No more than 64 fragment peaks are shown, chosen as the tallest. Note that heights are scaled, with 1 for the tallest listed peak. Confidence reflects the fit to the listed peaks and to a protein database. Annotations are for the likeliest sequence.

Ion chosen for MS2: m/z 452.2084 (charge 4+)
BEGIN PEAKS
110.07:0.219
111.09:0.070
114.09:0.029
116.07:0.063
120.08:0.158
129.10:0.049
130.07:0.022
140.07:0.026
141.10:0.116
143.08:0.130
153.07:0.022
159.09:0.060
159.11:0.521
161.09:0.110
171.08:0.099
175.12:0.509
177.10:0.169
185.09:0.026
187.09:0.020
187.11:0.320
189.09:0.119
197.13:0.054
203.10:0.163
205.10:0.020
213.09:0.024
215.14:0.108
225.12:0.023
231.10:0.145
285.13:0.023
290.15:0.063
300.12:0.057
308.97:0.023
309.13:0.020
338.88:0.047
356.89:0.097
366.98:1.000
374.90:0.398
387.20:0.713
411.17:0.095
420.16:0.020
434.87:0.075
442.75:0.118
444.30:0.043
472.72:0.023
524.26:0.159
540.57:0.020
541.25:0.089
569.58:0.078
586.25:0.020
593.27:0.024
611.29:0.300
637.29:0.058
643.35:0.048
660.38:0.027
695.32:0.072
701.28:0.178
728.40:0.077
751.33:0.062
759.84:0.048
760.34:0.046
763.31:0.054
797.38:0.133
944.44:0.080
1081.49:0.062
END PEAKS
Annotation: 110.07 [Imm-H] | 120.08 [Imm-F] | 159.09 [Imm-W] | 159.11 [a2] | 161.09 [internal-ST-CO] | 171.08 [internal-ST-H2O] | 175.12 [y1] | 185.09 [internal-PD-CO] | 187.11 [b2] | 189.09 [internal-ST] | 203.10 [internal-TE-CO] | 213.09 [internal-PD] | 231.10 [internal-TE] | 285.13 [internal-HF] | 290.15 [y2] | 309.13 [internal-NGH] | 387.20 [y3] | 472.72 [y7²⁺] | 524.26 [y4] | 540.57 [y13³⁺] | 541.25 [y8²⁺] | 569.58 [y14³⁺] | 593.27 [y5-H2O] | 611.29 [y5] | 695.32 [y11²⁺] | 751.33 [y12-NH3²⁺] | 759.84 [y12²⁺] | 797.38 [y6] | 944.44 [y7] | 1081.49 [y8]
Interpretation: VSTENGHHFWSHPDR - confident
Theoretical neutral mass: 1804.8030 Da
Error: +0.8 ppm
Bonds covered: 12 of 14
Protein match: Sarcoplasmic reticulum histidine-rich calcium-binding protein (HRC, P23327)
Order taken from the database: N5-H7

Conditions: The sample derives from Homo sapiens. Frag. method: HCD.